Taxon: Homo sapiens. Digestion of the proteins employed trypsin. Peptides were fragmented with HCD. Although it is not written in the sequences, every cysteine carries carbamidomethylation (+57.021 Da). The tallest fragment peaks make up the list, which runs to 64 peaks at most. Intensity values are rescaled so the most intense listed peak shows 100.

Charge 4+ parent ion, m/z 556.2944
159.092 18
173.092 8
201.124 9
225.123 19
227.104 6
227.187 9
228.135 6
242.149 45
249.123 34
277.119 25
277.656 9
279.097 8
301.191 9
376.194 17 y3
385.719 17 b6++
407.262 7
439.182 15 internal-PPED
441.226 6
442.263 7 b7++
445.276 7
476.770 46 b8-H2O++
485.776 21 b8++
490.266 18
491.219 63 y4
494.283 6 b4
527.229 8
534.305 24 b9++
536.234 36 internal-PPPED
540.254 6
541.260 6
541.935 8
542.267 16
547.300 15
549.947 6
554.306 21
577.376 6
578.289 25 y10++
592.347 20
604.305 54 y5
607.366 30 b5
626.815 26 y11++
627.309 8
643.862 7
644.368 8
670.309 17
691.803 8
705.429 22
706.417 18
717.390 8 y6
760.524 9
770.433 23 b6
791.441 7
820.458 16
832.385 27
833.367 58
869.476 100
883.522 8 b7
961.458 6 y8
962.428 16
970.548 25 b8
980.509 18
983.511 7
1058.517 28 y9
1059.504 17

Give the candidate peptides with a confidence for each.
RHTVLYISPPPEDLLDNSR (confidence 99%)